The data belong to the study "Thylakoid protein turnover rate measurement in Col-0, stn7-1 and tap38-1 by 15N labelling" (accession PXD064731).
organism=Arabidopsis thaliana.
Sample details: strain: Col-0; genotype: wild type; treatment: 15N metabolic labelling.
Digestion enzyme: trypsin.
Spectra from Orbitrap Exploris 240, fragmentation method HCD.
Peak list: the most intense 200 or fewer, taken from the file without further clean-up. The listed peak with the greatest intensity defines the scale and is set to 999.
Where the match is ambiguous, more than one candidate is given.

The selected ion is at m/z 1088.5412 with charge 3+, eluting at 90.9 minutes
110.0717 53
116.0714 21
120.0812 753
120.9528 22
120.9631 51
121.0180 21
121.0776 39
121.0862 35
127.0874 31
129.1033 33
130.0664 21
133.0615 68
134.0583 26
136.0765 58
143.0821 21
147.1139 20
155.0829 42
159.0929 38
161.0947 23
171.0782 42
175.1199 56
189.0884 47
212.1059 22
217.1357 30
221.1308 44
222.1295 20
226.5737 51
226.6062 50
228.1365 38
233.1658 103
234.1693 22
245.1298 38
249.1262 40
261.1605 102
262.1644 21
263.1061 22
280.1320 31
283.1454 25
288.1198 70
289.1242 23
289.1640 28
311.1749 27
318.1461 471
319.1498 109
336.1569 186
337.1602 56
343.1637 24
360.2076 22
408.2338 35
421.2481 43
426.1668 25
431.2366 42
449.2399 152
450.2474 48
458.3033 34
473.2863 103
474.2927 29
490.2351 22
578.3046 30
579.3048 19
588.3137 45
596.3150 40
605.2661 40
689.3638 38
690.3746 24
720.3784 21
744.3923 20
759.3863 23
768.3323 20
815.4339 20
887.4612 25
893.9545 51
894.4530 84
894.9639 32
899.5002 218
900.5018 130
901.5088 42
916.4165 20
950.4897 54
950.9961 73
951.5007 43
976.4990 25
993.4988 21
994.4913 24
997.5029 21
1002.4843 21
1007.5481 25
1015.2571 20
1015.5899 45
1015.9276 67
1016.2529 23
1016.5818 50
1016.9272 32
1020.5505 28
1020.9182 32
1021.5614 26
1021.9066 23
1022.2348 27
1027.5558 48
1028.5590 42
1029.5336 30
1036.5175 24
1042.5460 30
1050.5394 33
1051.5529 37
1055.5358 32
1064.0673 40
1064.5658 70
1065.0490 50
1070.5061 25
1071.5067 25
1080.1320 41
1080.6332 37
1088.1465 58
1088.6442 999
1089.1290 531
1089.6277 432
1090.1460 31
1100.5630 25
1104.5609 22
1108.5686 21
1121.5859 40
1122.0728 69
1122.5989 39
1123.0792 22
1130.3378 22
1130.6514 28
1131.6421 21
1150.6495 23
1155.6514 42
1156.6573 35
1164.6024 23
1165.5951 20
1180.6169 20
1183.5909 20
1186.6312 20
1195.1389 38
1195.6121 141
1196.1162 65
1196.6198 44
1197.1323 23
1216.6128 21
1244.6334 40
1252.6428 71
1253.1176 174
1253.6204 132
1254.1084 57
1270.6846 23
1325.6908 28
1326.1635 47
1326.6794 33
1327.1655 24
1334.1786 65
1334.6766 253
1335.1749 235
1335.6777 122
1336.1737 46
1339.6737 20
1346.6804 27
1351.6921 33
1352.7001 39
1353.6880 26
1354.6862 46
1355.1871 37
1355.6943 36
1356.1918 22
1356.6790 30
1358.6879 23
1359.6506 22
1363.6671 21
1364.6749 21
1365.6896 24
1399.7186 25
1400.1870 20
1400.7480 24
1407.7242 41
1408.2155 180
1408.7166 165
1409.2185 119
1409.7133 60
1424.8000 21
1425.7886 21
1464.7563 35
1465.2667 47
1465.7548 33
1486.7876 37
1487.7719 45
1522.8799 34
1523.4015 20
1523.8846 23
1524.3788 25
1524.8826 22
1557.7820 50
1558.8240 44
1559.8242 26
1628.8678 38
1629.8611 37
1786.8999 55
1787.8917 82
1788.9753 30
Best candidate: STFLFYDFDN(+0.98)LISAAASEDKQPLTDLANR
P(correct): 65%
Close rivals: STFLFYDFDNLISAAASEDKQPLTDLANR isolated at M+1 (20%)
Either deamidation, or the instrument picked a heavier isotope.
Observed mass: 3262.602 Da
Labelled peaks, assuming the first:
y1	175.12
y2	289.16
y3	360.21
y4	473.29
y5	588.31
y6	689.36
y8	899.50
y9	1027.56
y10	1155.65
y11	1270.68
y12	1399.72
y14	1557.78
y17	1786.90
y17^2	893.95
y18^2	950.49
y20^2	1064.57
y21^2	1122.07
y22^2	1195.61
y23^2	1253.12
b2	189.09
b3	336.16
b4	449.24
b5	596.32
b6	759.39
y20-H2O^2	1055.54
b2-H2O	171.08
b3-H2O	318.15
b4-H2O	431.24
b5-H2O	578.30
a2	161.09
a4	421.25
int(AA)	143.08
int(TF-CO)	221.13
int(FL-CO)	233.17
int(TF)	249.13
int(FL)	261.16
int(DF)	263.11
int(ASE)	288.12
int(FLF)	408.23
int(FYD)	426.17
F immonium	120.08
Y immonium	136.08
int(FL-CO) 13C	234.17
int(FL) 13C	262.16
int(ASE) 13C	289.12
b3-H2O 13C	319.15
b3 13C	337.16
b4 13C	450.25
y4 13C	474.29
b5-H2O 13C	579.30
y17^2 13C	894.45
y8 13C	900.50
y8 13C2	901.51
y18^2 13C	951.00
y18^2 13C2	951.50
y9 13C	1028.56
y10 13C	1156.66
y22^2 13C	1196.12
y22^2 13C2	1196.62
y23^2 13C	1253.62
y17 13C	1787.89